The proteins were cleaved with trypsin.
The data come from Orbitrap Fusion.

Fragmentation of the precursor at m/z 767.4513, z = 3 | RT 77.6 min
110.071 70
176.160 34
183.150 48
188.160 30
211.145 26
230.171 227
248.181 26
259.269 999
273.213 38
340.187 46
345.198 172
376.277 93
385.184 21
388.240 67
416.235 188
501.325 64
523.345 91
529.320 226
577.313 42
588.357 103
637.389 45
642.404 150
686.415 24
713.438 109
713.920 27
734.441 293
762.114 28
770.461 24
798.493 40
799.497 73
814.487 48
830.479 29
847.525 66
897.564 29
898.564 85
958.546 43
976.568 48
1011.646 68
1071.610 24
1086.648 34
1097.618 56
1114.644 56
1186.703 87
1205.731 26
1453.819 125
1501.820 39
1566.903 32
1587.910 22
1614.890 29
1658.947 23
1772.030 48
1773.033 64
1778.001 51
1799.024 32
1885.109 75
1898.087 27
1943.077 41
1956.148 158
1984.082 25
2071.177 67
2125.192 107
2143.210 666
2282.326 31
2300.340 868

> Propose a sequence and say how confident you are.
[+229.1629]-N[+0.9840]AIIATGSRPIELPNFK[+229.1629] 0.99

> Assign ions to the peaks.
230.171 [tag ion]; 340.187 [internal PIE]; 345.198 [b1]; 376.277 [y1]; 388.240 [a2]; 416.235 [b2]; 501.325 [a3]; 523.345 [y2]; 529.320 [b3]; 637.389 [y3]; 642.404 [b4]; 713.438 [b5]; 734.441 [y4]; 814.487 [b6]; 847.525 [y5]; 958.546 [b8]; 976.568 [y6]; 1086.648 [a9]; 1097.618 [b9-NH3]; 1114.644 [b9]; 1186.703 [y8]; 1453.819 [b12]; 1566.903 [b13]; 1587.910 [y12]; 1658.947 [y13]; 1772.030 [y14]; 1773.033 [y14 isotope]; 1778.001 [b15]; 1885.109 [y15]; 1956.148 [y16]; 2300.340 [parent]

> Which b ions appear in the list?
b1, b2, b3, b4, b5, b6, b8, b9, b12, b13 and b15.

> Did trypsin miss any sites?
None.